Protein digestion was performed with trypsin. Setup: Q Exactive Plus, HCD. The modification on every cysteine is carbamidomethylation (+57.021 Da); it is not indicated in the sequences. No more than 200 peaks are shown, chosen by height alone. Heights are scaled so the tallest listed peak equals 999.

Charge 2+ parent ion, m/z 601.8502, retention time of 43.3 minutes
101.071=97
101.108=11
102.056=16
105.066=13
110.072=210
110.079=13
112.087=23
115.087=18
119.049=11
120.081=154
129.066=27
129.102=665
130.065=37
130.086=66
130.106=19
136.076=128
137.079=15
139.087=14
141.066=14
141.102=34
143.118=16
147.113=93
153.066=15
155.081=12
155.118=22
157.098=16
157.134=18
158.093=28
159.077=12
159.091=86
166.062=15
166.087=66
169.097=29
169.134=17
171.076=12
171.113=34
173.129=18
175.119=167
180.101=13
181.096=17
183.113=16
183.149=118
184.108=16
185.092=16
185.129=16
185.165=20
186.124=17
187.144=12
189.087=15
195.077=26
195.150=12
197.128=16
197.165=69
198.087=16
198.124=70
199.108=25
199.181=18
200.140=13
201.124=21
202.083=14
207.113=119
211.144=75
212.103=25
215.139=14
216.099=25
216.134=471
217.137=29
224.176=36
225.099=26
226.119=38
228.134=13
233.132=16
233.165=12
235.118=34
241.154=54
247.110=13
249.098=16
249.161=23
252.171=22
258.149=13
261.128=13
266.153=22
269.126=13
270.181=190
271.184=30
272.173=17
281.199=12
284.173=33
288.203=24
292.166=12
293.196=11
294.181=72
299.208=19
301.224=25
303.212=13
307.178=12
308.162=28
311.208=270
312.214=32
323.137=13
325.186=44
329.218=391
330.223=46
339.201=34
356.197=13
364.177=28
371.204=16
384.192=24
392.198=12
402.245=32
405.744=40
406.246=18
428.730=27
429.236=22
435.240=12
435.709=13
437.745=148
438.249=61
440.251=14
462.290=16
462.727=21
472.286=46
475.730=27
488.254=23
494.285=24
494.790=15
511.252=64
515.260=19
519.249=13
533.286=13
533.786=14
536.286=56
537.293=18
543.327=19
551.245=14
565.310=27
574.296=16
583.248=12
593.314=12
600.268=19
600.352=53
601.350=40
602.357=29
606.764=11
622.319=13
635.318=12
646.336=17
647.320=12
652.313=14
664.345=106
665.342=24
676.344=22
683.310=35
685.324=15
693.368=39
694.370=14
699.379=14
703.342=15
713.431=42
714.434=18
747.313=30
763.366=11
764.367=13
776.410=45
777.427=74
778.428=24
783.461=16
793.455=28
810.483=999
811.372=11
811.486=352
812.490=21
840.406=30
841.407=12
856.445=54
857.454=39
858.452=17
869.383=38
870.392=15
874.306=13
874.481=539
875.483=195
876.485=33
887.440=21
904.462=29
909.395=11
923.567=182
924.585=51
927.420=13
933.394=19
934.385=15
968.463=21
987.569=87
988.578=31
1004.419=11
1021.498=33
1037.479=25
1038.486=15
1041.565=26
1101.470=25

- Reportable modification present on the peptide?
  Yes, record oxidation on M9.

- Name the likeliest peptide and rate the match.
  SKLPLQTIM(ox)R (confidence 0.99)

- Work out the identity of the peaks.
  y7-CH4SO at 810.483, y7 at 874.481, b2 at 216.134, b3 at 329.218, y7-CH4SO iso1 at 811.486, b3-H2O at 311.208, y7 iso1 at 875.483, b5++ at 270.181, y8-CH4SO at 923.567, y1 at 175.119, y7++ at 437.745, y5 at 664.345, imm Q at 101.071, y8 at 987.569, y6 at 777.427, b2-H2O at 198.124, y7++ iso1 at 438.249, y4 at 536.286, y4-CH4SO at 472.286, b3 iso1 at 330.223, y6-CH4SO at 713.431, y7-CH4SO++ at 405.744, int(PLQ) at 339.201, y7 iso2 at 876.485, b3-H2O iso1 at 312.214, y8 iso1 at 988.578, b2 iso1 at 217.137, y1-NH3 at 158.093, a3 at 301.224, b2-NH3 at 199.108, y6 iso1 at 778.428, y8++ at 494.285, imm R-NH3 at 112.087, y7-CH4SO iso2 at 812.490, y7-CH4SO++ iso1 at 406.246, y4 iso1 at 537.293, y6-CH4SO iso1 at 714.434, y5-H2O at 646.336, y8-CH4SO++ at 462.290, y8++ iso1 at 494.790, int(PLQT) at 440.251, y5-NH3 at 647.320, y3 at 435.240, imm K at 101.108
Apparently also in the isolation window: SFQM(ox)QYNLR (2+, m/z 601.78): y2 at 288.203, y3 at 402.245, y4 at 565.310, y5 at 693.368, y6 at 840.406, y7 at 968.463